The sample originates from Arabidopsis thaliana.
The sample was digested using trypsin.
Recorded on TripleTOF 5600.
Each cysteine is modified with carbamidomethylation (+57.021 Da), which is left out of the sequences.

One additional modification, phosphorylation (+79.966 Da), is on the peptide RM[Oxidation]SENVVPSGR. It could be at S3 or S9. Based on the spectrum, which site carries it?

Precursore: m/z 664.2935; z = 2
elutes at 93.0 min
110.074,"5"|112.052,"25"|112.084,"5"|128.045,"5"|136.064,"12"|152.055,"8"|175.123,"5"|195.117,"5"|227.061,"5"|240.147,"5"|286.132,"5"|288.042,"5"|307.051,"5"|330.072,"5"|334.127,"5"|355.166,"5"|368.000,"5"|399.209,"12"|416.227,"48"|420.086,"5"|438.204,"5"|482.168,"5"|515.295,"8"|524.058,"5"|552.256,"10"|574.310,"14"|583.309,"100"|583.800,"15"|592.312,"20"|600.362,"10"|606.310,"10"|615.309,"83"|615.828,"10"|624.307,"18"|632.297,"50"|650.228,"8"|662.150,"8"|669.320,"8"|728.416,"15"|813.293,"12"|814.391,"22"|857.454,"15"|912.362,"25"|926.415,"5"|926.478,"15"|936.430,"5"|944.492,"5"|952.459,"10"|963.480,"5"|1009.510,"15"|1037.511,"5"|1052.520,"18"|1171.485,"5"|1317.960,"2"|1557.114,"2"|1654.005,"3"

For y4 at 416.227, y7 at 728.416 and b7 at 912.362, S3 gives a match and placement on S9 gives none. The modification sits at S3, so the peptide is RM[Oxidation]S[Phospho]ENVVPSGR.

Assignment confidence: 99%
Fragment annotation:
240.147 → b2-CH4SO
286.132 → b2-H2O
416.227 → y4
515.295 → y5
615.309 → parent-H3PO4++
632.297 → parent-CH4SO++
650.228 → b5-CH4SO
728.416 → y7
813.293 → b6
814.391 → b7-H3PO4
857.454 → y8
912.362 → b7
926.478 → y9-H3PO4
1171.485 → y10